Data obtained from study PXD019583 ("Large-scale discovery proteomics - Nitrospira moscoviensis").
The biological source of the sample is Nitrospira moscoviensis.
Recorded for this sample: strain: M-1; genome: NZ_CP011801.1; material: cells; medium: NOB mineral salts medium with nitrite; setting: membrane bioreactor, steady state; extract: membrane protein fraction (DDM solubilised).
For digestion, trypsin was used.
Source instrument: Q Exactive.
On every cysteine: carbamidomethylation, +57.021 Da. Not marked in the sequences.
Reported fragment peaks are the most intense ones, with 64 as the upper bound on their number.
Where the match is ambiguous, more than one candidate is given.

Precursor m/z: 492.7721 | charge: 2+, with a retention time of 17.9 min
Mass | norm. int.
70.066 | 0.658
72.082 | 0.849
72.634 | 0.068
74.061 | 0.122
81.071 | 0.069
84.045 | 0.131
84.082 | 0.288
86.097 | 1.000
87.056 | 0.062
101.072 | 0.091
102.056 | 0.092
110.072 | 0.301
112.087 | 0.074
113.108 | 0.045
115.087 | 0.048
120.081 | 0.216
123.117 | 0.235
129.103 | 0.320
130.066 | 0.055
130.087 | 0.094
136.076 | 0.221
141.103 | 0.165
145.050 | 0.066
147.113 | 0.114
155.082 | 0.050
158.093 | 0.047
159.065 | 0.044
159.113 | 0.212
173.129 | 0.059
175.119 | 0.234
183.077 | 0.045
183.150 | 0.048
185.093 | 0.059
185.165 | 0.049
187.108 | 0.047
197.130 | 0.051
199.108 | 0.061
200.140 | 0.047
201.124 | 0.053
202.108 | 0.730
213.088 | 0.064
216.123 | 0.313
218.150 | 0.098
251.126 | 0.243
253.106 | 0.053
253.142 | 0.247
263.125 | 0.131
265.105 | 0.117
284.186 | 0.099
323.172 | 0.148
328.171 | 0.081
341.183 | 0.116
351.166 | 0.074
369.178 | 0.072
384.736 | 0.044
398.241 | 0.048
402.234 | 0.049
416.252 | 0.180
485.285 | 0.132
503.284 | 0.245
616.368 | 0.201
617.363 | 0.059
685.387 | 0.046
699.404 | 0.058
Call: [-17.0265]-QASVLSPTAK, near certain
Modifications: cyclisation to pyroglutamate on the N-terminus; Theoretical neutral mass: 983.5288 Da; Mass error: +0.9 ppm; Explained intensity: 48%; Backbone bonds with an ion: 6 of 9; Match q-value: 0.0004; Precursor neutral mass: 983.530 Da
Ion assignments: 147.113 -> y_1; 218.150 -> y_2; 416.252 -> y_4; 503.284 -> y_5; 616.368 -> y_6; 183.077 -> b_2; 369.178 -> b_4; 129.103 -> y_1-18; 130.087 -> y_1-17; 200.140 -> y_2-18; 201.124 -> y_2-17; 398.241 -> y_4-18; 351.166 -> b_4-18; 84.045 -> a_1; 155.082 -> a_2; 341.183 -> a_4; 70.066 -> immonium P; 72.082 -> immonium V; 74.061 -> immonium T; 84.082 -> immonium K-17; 86.097 -> immonium L/I; 101.072 -> immonium Q